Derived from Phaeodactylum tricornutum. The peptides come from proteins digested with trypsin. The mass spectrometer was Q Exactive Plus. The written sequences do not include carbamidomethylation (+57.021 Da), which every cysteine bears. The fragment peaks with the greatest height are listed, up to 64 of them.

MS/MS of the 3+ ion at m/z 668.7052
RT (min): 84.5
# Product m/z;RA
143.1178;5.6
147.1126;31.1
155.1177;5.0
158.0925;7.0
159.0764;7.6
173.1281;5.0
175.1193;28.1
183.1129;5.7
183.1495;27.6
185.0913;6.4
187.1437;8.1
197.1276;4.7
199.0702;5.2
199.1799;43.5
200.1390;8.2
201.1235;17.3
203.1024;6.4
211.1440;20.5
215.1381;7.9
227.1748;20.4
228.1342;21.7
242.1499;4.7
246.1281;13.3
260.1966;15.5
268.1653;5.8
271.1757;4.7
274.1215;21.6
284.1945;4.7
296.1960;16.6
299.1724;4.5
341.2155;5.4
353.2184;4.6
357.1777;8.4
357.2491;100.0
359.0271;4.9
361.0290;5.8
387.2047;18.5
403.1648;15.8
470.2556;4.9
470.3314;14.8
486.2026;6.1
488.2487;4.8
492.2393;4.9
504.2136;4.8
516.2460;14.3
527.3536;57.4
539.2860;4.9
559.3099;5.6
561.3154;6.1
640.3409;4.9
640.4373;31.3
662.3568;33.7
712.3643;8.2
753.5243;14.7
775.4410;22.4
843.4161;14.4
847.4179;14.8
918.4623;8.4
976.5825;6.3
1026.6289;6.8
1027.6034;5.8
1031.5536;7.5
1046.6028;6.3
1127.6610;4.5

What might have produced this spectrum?
1) ILCLETFTGSELLGLPLK | 0.99

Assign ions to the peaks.
147.1126 y(1); 159.0764 TG internal; 183.1495 LP-CO internal; 199.1799 a(2); 211.1440 LP internal; 227.1748 b(2); 246.1281 LC-CO internal; 260.1966 y(2); 268.1653 GLP internal; 274.1215 LC internal; 284.1945 LLG internal; 357.2491 y(3); 387.2047 b(3); 403.1648 CLE internal; 470.3314 y(4); 504.2136 CLET internal; 516.2460 LCLE internal; 527.3536 y(5); 640.4373 y(6); 712.3643 b(6)-H2O; 753.5243 y(7); 1127.6610 y(11)